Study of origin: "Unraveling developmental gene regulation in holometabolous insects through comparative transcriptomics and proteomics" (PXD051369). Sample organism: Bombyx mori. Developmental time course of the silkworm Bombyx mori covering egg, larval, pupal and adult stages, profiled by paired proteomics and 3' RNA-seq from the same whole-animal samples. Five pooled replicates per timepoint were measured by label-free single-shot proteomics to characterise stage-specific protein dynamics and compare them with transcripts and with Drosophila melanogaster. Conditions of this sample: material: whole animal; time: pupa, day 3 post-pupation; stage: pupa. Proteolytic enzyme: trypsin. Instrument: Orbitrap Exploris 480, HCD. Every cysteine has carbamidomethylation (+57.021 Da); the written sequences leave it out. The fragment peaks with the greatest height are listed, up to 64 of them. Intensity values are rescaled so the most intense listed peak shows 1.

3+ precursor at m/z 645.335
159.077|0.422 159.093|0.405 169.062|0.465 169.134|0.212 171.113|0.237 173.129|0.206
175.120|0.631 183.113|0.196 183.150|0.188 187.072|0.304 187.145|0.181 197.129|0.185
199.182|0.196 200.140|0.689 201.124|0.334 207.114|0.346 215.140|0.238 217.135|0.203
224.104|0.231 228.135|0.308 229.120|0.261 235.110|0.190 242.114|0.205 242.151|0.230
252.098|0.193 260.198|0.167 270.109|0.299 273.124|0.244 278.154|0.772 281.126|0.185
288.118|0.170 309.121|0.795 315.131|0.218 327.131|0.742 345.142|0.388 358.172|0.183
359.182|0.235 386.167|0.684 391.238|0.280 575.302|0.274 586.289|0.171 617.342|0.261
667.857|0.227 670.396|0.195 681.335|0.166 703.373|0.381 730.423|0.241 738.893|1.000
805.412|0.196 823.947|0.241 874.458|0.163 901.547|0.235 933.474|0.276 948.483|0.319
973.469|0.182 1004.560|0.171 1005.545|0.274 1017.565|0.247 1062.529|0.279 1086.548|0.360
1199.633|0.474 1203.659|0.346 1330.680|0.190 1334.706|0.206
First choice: [Acetyl]-SGTGIAAMSVMRPELIMK 0.90
Molecular formula: C82H144N22O25S3; Theoretical neutral mass: 1932.9835 Da; Bond coverage: 11 of 17; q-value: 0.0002; Organism: Bombyx mori; Neutral mass: 1932.983 Da; Stretches of unproven order: S1-G2, S9-V10, M11-R12, P13-L15, M17-K18
Peak labels:
a(2): 159.077
b(2)-H2O: 169.062
b(2): 187.072
GIA internal: 242.151
b(3)-H2O: 270.109
y(2): 278.154
b(3): 288.118
b(4)-H2O: 327.131
b(4): 345.142
y(3): 391.238
y(11) 2+: 667.857
y(12) 2+: 703.373
y(6): 730.423
y(13) 2+: 738.893
y(15) 2+: 823.947
y(16) 2+: 874.458
y(8): 1017.565
y(10): 1203.659
y(11): 1334.706